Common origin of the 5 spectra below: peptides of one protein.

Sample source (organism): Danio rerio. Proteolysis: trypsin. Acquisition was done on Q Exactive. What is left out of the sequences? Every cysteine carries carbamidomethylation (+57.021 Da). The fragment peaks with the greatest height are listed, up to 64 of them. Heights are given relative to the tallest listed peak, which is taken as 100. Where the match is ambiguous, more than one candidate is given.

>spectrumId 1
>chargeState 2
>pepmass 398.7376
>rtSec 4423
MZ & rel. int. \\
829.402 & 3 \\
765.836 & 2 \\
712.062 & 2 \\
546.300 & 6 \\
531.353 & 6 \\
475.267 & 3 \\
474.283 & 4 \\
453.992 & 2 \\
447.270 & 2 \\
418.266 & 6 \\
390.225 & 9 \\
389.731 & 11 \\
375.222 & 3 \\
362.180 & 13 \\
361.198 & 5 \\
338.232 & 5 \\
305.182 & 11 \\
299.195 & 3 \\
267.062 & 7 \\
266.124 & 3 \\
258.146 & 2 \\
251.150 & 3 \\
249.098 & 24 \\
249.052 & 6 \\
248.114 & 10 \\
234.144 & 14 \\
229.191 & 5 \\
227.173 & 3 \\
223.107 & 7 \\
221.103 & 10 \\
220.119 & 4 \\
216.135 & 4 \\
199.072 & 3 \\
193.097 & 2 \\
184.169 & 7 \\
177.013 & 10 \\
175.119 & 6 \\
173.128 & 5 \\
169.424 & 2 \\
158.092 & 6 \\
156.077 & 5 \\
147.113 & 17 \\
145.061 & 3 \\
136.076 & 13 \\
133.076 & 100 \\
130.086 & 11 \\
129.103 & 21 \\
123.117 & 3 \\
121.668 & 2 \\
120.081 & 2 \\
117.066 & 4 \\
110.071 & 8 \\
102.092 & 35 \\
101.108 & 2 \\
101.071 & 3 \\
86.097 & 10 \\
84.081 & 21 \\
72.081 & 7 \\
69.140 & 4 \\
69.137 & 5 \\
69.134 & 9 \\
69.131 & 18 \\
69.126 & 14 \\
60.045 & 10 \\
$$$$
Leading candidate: QHLLASK [99%]
Assigned peaks: y1 = 147.113 | y2 = 234.144 | y3 = 305.182 | y4 = 418.266 | y5 = 531.353 | b2 = 266.124 | y1-H2O = 129.103 | y1-NH3 = 130.086 | y2-H2O = 216.135 | b2-H2O = 248.114 | b2-NH3 = 249.098 | b3-H2O = 361.198 | b3-NH3 = 362.180 | b4-H2O = 474.283 | b4-NH3 = 475.267 | b5-NH3 = 546.300 | a1 = 101.071 | precursor-H2O^2+ = 389.731 | precursor-NH3^2+ = 390.225 | immonium S = 60.045 | immonium K-NH3 = 84.081 | immonium L/I = 86.097 | immonium K = 101.108 | immonium H = 110.071

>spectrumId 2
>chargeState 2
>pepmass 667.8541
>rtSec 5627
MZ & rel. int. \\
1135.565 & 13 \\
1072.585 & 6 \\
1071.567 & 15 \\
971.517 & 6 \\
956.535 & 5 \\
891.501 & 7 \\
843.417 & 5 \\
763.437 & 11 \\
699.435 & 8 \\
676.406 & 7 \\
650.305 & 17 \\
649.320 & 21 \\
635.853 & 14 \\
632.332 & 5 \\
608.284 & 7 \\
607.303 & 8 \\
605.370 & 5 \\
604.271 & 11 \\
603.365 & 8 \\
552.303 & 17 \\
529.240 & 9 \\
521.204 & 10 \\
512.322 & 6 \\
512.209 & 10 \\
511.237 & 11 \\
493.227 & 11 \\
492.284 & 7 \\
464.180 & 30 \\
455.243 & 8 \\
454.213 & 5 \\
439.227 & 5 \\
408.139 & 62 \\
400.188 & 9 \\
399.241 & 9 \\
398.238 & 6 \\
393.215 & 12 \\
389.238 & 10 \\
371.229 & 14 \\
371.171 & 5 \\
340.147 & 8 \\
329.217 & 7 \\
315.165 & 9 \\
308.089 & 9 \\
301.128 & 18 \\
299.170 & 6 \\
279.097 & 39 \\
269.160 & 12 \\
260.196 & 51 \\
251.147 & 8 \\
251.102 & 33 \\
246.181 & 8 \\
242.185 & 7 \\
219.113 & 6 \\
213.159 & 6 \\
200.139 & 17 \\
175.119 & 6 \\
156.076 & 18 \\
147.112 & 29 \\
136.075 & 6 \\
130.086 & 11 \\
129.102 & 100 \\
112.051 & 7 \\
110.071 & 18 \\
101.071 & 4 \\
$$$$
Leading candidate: AKDEQSALVM[+15.9949]VK [99%]
Assigned peaks: y1 = 147.112 | y2 = 246.181 | y3 = 393.215 | y4 = 492.284 | y5 = 605.370 | y6 = 676.406 | y7 = 763.437 | y8 = 891.501 | y10 = 1135.565 | y11^2+ = 632.332 | b2 = 200.139 | b3 = 315.165 | b8 = 843.417 | y1-H2O = 129.102 | y1-NH3 = 130.086 | y3-CH4SO = 329.217 | y7-CH4SO = 699.435 | y9-CH4SO = 956.535 | y10-CH4SO = 1071.567 | precursor-CH4SO^2+ = 635.853 | immonium Q = 101.071

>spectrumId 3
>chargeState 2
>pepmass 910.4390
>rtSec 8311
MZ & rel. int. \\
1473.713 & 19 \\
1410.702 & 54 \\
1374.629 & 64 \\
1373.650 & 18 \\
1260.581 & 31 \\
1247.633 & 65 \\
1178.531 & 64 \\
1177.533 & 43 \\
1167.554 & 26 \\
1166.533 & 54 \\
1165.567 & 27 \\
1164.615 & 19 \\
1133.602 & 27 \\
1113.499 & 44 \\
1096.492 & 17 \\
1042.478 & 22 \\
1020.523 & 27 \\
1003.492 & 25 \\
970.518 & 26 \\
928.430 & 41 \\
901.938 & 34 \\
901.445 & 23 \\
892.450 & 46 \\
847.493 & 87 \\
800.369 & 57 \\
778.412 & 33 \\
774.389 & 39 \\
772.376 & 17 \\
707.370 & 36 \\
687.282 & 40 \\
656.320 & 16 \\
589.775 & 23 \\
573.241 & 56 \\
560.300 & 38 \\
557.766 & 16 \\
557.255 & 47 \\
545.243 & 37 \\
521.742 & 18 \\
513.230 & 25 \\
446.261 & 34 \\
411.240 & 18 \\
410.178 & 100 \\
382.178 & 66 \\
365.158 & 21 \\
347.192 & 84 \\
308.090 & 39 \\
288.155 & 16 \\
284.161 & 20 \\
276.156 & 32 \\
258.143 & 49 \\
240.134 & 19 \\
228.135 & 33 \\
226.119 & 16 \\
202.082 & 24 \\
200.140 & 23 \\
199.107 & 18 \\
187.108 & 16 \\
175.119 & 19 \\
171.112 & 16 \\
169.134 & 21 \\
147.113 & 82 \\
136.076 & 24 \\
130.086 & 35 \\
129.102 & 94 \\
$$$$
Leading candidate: SNAHYNLQNAFNVAEK [99%]
Assigned peaks: y1 = 147.113 | y2 = 276.156 | y3 = 347.192 | y4 = 446.261 | y5 = 560.300 | y6 = 707.370 | y7 = 778.412 | y8 = 892.450 | y9 = 1020.523 | y10 = 1133.602 | y11 = 1247.633 | y12 = 1410.702 | y13^2+ = 774.389 | b2 = 202.082 | b4 = 410.178 | b5 = 573.241 | b6 = 687.282 | b7 = 800.369 | b8 = 928.430 | b9 = 1042.478 | b9^2+ = 521.742 | b10 = 1113.499 | b10^2+ = 557.255 | b11 = 1260.581 | b12 = 1374.629 | b13 = 1473.713 | y1-H2O = 129.102 | y1-NH3 = 130.086 | y2-H2O = 258.143 | y9-NH3 = 1003.492 | b9-NH3^2+ = 513.230 | b10-NH3 = 1096.492 | a5 = 545.243 | a7 = 772.376 | precursor-H2O^2+ = 901.445 | precursor-NH3^2+ = 901.938 | internal-VA = 171.112 | internal-NL-CO = 200.140 | internal-NL = 228.135 | immonium Y = 136.076

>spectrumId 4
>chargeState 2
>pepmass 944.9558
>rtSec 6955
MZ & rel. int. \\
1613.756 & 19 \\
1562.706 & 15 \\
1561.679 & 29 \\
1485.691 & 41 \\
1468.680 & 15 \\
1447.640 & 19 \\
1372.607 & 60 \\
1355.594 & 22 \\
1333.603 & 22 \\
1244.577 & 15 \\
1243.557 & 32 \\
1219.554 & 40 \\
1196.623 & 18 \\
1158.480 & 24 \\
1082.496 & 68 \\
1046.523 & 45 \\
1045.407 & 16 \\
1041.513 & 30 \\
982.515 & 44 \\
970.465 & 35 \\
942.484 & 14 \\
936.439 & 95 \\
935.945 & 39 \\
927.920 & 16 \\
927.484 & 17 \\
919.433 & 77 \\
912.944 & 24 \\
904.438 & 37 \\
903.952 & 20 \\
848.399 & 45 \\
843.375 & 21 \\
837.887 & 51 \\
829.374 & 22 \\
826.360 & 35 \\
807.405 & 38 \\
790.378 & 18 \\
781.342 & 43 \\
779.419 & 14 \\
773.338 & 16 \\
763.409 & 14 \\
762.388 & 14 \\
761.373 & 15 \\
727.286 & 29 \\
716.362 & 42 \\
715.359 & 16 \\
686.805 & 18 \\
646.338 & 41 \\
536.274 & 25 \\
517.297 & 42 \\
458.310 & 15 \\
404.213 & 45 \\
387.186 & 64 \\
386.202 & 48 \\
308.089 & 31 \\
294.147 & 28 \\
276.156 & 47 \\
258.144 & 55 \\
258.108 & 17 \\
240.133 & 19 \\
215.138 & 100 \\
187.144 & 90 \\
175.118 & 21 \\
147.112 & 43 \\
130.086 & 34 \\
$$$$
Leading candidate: TLINNNHYASDEIQEK [99%]
Assigned peaks: y1 = 147.112 | y2 = 276.156 | y3 = 404.213 | y4 = 517.297 | y5 = 646.338 | y6 = 761.373 | y7 = 848.399 | y8 = 919.433 | y9 = 1082.496 | y10 = 1219.554 | y11 = 1333.603 | y12 = 1447.640 | y13 = 1561.679 | y13^2+ = 781.342 | y14^2+ = 837.887 | b2 = 215.138 | b7 = 807.405 | b8 = 970.465 | b9 = 1041.513 | b11 = 1243.557 | b12 = 1372.607 | b12^2+ = 686.805 | b13 = 1485.691 | b14 = 1613.756 | y1-NH3 = 130.086 | y2-H2O = 258.144 | y3-H2O = 386.202 | y3-NH3 = 387.186 | y14-NH3^2+ = 829.374 | b7-NH3 = 790.378 | b12-NH3 = 1355.594 | b13-NH3 = 1468.680 | a2 = 187.144 | a7 = 779.419 | precursor-H2O^2+ = 935.945 | precursor-NH3^2+ = 936.439 | internal-QE = 258.108

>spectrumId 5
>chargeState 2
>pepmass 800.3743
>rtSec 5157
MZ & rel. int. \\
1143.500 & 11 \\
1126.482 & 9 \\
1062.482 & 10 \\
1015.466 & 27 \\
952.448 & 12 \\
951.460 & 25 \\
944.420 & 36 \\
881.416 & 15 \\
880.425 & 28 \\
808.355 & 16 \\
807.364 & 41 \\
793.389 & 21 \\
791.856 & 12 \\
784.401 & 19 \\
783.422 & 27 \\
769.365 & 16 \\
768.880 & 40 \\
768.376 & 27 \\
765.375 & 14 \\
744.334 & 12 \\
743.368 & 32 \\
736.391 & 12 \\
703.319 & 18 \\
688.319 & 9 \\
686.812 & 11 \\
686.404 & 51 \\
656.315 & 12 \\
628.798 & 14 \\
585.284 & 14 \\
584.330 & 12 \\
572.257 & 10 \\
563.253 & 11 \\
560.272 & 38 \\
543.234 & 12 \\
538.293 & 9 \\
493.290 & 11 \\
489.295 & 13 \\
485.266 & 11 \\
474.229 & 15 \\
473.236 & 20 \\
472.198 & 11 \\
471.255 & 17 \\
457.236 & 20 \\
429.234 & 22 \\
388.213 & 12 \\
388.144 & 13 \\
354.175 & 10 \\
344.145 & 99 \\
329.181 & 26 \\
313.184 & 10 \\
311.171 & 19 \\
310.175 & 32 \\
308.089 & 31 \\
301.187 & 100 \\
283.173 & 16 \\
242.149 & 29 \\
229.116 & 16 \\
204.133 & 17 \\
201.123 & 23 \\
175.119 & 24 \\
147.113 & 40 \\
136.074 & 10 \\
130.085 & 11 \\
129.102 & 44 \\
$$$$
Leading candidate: IDDIQAHGTNM[+15.9949]SPGK [99%]
Assigned peaks: y1 = 147.113 | y2 = 204.133 | y3 = 301.187 | y4 = 388.213 | y8 = 807.364 | y9 = 944.420 | y10 = 1015.466 | y11 = 1143.500 | y11^2+ = 572.257 | y12^2+ = 628.798 | b2 = 229.116 | b3 = 344.145 | b4 = 457.236 | b5 = 585.284 | b6 = 656.315 | b7 = 793.389 | b9 = 951.460 | y1-H2O = 129.102 | y1-NH3 = 130.085 | y3-H2O = 283.173 | y5-CH4SO = 471.255 | y8-CH4SO = 743.368 | y9-CH4SO = 880.425 | y11-NH3 = 1126.482 | y11-H2O^2+ = 563.253 | a2 = 201.123 | a4 = 429.234 | precursor-CH4SO^2+ = 768.376 | precursor-NH3^2+ = 791.856 | internal-IQ = 242.149 | internal-IQA = 313.184 | internal-DDIQ = 472.198 | precursor-CH4SO^2+ iso1 = 768.880

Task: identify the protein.
Spectrin beta chain (sptbn2, A0AB32TRJ9).